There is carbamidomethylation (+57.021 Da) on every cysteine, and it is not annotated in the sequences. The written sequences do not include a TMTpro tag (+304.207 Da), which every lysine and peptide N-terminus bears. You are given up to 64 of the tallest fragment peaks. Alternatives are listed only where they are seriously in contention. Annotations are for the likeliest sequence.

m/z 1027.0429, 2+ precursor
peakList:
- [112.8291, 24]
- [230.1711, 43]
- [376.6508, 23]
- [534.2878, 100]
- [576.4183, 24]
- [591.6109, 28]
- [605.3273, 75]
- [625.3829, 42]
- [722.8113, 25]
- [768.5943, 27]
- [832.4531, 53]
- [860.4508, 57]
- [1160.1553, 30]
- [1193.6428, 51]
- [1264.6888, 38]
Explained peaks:
- y3, 625.3829
- y9, 1193.6428
- y10, 1264.6888
- b3, 534.2878
- b4, 605.3273
- b7, 860.4508
- a7, 832.4531
Call: GGDAPSAPVAADDSSK
Match confidence: 0.90
PTMs: only the fixed ones | Calculated monoisotopic mass: 2052.0621 Da | Matched intensity: 65% | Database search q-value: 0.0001 | From protein: Testis-specific Y-encoded-like protein 4 (Tspyl4, Q8VD63) | Protein positions: 91-106 | Residues whose order the peaks leave open: G1-D3, P5-S6, P8-D13, S14-K16

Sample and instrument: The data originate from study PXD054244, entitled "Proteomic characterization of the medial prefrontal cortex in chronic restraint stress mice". This sample is of Mus musculus origin. Recorded for this sample: material: medial prefrontal cortex. Digestion of the proteins employed trypsin. Acquisition was done on Orbitrap Fusion Lumos.